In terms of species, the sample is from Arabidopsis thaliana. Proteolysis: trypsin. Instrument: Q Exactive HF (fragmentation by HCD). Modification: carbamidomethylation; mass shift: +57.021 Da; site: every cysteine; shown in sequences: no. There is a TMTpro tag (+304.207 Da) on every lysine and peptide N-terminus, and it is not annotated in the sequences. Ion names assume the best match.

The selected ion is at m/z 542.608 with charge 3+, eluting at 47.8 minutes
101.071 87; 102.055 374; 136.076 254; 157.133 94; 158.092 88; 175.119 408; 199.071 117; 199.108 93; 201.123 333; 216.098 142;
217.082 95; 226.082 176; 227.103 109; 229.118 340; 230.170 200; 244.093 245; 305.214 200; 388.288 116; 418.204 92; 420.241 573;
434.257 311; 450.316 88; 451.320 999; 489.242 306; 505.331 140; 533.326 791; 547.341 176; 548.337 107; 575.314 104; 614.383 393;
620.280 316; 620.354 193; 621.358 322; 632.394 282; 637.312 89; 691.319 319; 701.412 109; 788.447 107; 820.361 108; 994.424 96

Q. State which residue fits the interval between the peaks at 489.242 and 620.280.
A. The distance between the peaks is 131.038, which fits the residue mass of methionine (M), 131.040.

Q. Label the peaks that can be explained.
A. 175.119 is y1 | 418.204 is y3 | 489.242 is y4 | 620.280 is y5 | 691.319 is y6 | 820.361 is y7 | 994.424 is y9 | 420.241 is b1 | 533.326 is b2 | 632.394 is b3 | 158.092 is y1-NH3 | 614.383 is b3-H2O | 701.412 is b4-H2O | 788.447 is b5-H2O | 505.331 is a2 | 199.071 is int SE-H2O | 216.098 is int NE-CO | 217.082 is int SE | 226.082 is int NE-H2O | 244.093 is int NE | 102.055 is imm E | 305.214 is whole tag

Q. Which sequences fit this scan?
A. DLVSSEAMANER
Confidence: 0.99
Close rivals: none in contention